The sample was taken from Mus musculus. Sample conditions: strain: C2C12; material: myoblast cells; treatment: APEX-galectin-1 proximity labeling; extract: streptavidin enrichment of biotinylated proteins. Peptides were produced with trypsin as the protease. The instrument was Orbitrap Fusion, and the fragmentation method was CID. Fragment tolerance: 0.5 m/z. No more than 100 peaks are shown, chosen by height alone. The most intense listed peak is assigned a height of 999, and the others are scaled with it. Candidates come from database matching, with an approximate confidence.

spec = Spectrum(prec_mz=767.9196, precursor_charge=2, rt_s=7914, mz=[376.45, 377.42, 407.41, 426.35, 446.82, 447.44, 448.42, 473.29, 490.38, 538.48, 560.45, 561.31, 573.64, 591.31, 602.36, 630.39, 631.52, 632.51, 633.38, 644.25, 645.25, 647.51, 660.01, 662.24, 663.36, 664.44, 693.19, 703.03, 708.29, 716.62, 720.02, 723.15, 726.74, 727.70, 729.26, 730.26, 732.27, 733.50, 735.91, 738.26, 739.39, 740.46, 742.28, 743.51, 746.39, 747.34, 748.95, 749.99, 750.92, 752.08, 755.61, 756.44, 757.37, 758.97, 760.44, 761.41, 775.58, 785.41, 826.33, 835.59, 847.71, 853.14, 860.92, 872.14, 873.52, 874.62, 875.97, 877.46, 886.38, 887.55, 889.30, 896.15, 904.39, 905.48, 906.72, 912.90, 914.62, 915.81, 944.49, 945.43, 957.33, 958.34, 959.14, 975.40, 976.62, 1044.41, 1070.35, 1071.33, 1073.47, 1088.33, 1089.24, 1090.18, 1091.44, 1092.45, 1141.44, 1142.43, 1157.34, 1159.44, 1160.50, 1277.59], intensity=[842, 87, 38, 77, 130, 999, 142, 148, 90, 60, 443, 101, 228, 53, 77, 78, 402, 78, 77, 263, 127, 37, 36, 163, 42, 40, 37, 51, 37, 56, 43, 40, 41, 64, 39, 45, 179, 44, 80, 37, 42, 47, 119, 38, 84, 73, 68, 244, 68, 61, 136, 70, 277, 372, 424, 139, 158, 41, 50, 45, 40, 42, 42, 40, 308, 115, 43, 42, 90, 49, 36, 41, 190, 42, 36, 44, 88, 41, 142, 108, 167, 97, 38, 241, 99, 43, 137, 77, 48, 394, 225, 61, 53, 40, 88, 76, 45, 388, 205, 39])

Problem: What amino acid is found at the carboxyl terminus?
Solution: It is lysine (K).

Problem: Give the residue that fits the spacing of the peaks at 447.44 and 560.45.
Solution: It works out to 113.01, which fits leucine or isoleucine (L/I) (residue mass 113.08).

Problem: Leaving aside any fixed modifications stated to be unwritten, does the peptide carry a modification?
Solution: Yes, it carries a TMT 6/10/11-plex tag on K12.

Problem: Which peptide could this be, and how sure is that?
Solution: EQADFAIEALAK[TMT6plex] (fairly confident); else EQADFALEALAK[TMT6plex] (doubtful)

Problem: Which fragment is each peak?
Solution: 447.44 y2, 376.45 y1, 560.45 y3, 760.44 y5, 631.52 y4, 1088.33 b10, 1159.44 b11, 758.97 prec-H2O(2+), 873.52 y6, 757.37 b7-H2O, 644.25 b6-H2O, 975.40 b9, 1089.24 b10 iso1, 1160.50 b11 iso1, 904.39 b8, 957.33 b9-H2O, 662.24 b6, 944.49 y7, 448.42 y2 iso1, 761.41 y5 iso1, 1070.35 b10-H2O, 874.62 y6 iso1, 945.43 y7 iso1, 561.31 y3 iso1, 886.38 b8-H2O, 1141.44 b11-H2O, 377.42 y1 iso1, 632.51 y4 iso1, 591.31 b5, 887.55 b8-H2O iso1, 905.48 b8 iso1, 663.36 b6 iso1